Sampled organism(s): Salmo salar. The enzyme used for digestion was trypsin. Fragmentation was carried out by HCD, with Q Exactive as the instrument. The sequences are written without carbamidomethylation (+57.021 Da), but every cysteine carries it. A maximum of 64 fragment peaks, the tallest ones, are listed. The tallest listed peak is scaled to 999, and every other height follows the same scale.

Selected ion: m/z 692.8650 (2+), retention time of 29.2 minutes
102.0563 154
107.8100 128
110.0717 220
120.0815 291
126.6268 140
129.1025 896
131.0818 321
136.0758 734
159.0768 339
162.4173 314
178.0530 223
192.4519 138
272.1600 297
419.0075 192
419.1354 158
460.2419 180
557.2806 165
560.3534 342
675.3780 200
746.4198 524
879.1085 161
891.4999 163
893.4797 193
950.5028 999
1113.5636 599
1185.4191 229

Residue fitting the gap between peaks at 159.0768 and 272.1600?
The interval measures 113.0832 and matches leucine or isoleucine (L/I), residue mass 113.0841.

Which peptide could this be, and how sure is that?
SAIYGFADSGKLR (confidence 0.99)

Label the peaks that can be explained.
560.35 = y5, 675.38 = y6, 746.42 = y7, 893.48 = y8, 950.50 = y9, 1113.56 = y10, 557.28 = y10²⁺, 159.08 = b2, 272.16 = b3, 131.08 = a2, 120.08 = immonium F, 136.08 = immonium Y